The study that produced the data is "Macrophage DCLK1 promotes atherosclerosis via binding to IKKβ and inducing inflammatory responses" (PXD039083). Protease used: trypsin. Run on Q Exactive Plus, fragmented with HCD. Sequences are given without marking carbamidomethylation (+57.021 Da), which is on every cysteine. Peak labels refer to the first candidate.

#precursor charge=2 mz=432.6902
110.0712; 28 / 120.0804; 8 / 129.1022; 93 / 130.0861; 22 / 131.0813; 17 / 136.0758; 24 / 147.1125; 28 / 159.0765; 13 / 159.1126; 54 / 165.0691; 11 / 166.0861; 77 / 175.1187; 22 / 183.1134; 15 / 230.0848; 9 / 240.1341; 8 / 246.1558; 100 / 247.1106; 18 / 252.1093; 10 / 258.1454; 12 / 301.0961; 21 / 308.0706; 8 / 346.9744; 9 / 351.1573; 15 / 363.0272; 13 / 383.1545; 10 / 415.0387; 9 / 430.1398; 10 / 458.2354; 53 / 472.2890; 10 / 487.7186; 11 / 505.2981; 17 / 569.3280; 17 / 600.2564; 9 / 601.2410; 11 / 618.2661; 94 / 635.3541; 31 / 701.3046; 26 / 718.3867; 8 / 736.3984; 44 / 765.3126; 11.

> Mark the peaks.
  175.1187 y1 +R
  246.1558 y2 +A
  458.2354 y4 +PD
  618.2661 y5 +C
  383.1545 y6++ +M[Oxidation]
  247.1106 b2 +VM[Oxidation]
  600.2564 y5-H2O
  601.2410 y5-NH3
  701.3046 y6-CH4SO
  351.1573 y6-CH4SO++
  183.1134 b2-CH4SO

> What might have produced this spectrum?
  VM[Oxidation]CPDAR (99%)

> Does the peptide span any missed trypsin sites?
Count: 0.

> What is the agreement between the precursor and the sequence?
Theoretical m/z 432.6888; mass error +3.3 ppm.

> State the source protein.
Progranulin (GRN, P28799), residues 206 to 212.